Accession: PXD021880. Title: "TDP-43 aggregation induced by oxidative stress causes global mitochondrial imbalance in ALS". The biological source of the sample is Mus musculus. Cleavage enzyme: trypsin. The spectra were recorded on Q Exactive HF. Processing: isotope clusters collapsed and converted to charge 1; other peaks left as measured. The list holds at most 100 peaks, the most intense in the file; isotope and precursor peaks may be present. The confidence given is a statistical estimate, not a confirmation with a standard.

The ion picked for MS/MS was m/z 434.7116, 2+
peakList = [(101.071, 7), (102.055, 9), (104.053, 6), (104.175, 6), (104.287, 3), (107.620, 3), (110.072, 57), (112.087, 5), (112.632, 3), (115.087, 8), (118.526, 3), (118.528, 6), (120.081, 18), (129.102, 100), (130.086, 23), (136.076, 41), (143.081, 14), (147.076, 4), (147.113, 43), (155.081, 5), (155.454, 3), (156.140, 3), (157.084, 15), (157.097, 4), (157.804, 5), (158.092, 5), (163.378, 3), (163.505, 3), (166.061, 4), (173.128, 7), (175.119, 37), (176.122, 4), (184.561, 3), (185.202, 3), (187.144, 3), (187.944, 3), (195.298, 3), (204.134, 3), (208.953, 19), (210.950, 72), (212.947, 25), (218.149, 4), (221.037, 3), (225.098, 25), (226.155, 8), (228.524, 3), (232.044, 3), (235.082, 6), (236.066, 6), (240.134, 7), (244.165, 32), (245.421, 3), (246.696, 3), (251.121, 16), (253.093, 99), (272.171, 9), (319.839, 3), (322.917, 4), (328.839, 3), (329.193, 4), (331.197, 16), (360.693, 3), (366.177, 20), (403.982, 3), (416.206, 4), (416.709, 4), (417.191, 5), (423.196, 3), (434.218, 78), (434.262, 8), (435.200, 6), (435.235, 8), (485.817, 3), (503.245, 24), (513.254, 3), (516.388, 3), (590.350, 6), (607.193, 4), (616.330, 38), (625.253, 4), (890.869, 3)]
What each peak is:
- 147.113: y1 +K
- 244.165: y2 +P
- 331.197: y3 +S
- 503.245: y5 +GD
- 616.330: y6 +L
- 253.093: b2 +DH
- 366.177: b3 +L
- 423.196: b4 +G
- 625.253: b6 +DS
- 129.102: y1-H2O
- 130.086: y1-NH3
- 226.155: y2-H2O
- 235.082: b2-H2O
- 225.098: a2
- 110.072: Imm-H
Best hit: DHLGDSPK
Conf.: 99%
Chemical formula: C36H57N11O14 | Monoisotopic mass: 867.4086 Da | Explained intensity: 46% | Backbone bonds with an ion: 6 of 7 | From protein: NADH-ubiquinone oxidoreductase 75 kDa subunit, mitochondrial (Ndufs1, Q91VD9) | Measured neutral mass: 867.409 Da | Order not shown by the fragments: D1-H2